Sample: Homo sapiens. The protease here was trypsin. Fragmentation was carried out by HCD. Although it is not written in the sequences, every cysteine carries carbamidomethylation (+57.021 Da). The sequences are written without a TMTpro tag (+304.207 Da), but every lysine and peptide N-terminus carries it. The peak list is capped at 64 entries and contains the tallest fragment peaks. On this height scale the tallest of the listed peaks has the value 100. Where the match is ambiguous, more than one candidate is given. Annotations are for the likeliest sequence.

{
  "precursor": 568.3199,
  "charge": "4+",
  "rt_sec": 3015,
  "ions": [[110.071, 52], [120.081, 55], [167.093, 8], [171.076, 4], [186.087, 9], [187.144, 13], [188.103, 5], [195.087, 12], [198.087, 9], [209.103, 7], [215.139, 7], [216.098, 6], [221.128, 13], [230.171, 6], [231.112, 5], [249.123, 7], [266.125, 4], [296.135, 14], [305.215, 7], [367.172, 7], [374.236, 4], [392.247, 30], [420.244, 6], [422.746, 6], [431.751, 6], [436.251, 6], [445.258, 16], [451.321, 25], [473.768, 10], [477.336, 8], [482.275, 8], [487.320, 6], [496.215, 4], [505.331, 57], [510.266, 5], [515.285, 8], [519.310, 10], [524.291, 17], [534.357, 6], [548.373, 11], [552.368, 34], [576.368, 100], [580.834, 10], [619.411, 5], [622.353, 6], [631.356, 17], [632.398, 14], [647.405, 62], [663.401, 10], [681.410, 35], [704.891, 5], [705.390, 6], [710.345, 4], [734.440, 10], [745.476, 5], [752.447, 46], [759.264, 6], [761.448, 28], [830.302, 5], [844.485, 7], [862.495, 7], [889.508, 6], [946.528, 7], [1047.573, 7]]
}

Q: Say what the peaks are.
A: 110.071 imm H | 120.081 imm F | 167.093 internal-GH-CO | 186.087 internal-AN | 187.144 internal-TI-CO | 188.103 internal-NT-CO | 195.087 internal-GH | 198.087 internal-NT-H2O | 209.103 internal-HA | 215.139 internal-TI | 216.098 internal-NT | 221.128 internal-TF-CO | 231.112 internal-TF-H2O | 249.123 internal-TF | 266.125 internal-GHA | 296.135 internal-TGH | 305.215 whole tag | 367.172 internal-TGHA | 392.247 b(1) | 436.251 y(5)-H2O 2+ | 445.258 y(5) 2+ | 451.321 y(1) | 473.768 y(6) 2+ | 477.336 a(2) | 487.320 b(2)-H2O | 505.331 b(2) | 515.285 y(7)-H2O 2+ | 524.291 y(7) 2+ | 534.357 y(2)-H2O | 548.373 a(3) | 552.368 y(2) | 576.368 b(3) | 580.834 y(8) 2+ | 619.411 a(4) | 622.353 y(9)-H2O 2+ | 631.356 y(9) 2+ | 647.405 b(4) | 663.401 y(3)-H2O | 681.410 y(3) | 704.891 y(10) 2+ | 705.390 y(10) 2+ M+1 | 734.440 y(4)-H2O | 752.447 y(4) | 761.448 b(5) | 844.485 b(6)-H2O | 862.495 b(6) | 889.508 y(5) | 946.528 y(6) | 1047.573 y(7)

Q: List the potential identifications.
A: SLAANTFTITGHAETK (0.99)

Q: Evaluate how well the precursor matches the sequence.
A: That is an error of -2.6 ppm, since the calculated m/z is 568.3214.

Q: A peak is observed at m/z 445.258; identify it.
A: The peak at m/z 445.258 is the ion y(5) 2+, which here means the last 5 residues (HAETK), charge 2+.